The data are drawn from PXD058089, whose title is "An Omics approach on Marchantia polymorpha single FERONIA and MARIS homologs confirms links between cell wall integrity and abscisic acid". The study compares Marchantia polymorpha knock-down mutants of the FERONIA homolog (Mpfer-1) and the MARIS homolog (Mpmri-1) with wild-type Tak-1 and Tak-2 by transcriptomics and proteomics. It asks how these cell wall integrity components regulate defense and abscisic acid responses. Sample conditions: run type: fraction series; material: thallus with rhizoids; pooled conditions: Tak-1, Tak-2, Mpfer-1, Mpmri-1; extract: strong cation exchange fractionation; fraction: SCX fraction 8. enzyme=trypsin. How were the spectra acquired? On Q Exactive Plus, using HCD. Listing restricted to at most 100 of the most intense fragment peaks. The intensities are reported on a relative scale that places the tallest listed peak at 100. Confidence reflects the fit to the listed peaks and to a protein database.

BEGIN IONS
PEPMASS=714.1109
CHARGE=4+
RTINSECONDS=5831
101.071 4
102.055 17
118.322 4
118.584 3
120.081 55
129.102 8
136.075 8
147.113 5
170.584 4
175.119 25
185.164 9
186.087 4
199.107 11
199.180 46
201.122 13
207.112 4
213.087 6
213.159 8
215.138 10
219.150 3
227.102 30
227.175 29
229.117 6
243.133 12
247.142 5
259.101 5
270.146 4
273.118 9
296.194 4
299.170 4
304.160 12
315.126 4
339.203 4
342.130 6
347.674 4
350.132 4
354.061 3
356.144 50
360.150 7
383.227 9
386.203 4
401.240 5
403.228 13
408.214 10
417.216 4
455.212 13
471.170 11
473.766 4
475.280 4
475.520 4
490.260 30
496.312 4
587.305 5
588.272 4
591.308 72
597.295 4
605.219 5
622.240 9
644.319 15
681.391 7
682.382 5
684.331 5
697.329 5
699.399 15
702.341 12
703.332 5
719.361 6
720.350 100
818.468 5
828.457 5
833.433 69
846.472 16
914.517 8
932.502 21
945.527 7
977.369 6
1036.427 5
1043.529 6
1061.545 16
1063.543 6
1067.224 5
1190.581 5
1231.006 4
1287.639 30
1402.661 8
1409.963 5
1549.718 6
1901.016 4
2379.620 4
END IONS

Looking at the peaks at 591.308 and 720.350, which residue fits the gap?
The match is glutamate (E): gap 129.042, residue mass 129.043.

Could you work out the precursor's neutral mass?
Applying (m/z − 1.00728) × 4 yields 2852.414 Da.

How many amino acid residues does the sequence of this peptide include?
26 amino acid residues.

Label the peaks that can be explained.
720.350 is y6, 591.308 is y5, 833.433 is y7, 120.081 is imm. F, 356.144 is int. PEE, 199.180 is a2, 1287.639 is y11, 490.260 is y4, 227.102 is int. PE, 227.175 is b2, 175.119 is y1, 932.502 is y8, 102.055 is imm. E, 1061.545 is y9, 846.472 is b8, 699.399 is b7, 644.319 is y11^2+, 455.212 is int. PEEV, 201.122 is int. LS, 403.228 is y3, 304.160 is y2, 702.341 is y6-18, 243.133 is int. IE, 199.107 is int. PE-28, 471.170 is int. DPEE, 215.138 is int. IE-28, 408.214 is y7-18^2+, 383.227 is b4-18, 185.164 is int. VI-28, 273.118 is int. TGN, 1402.661 is y12, 213.159 is int. VI, 360.150 is int. TGNS, 681.391 is b7-18, 945.527 is b9, 213.087 is int. DP, 1549.718 is y13, 229.117 is int. EV, 342.130 is int. DPE, 1043.529 is y9-18, 259.101 is int. GNS, 247.142 is int. FV, 401.240 is b4, 682.382 is b7-17, 1190.581 is y10, 818.468 is a8, 828.457 is b8-18, 386.203 is y3-17, 186.087 is int. GQ, 101.071 is imm. Q, 417.216 is y7^2+, 350.132 is int. SFD, 296.194 is b3-18, 496.312 is b5-18, 299.170 is int. LGQ, 219.150 is int. FV-28

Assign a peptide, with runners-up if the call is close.
  ILSSLGQFVTGNSFDPEEVIETSVER - 0.99

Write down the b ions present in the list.
b2, b4, b7, b8 and b9.

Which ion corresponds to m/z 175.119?
Assignment for m/z 175.119: y1, i.e. the last residue (R), charge 1+.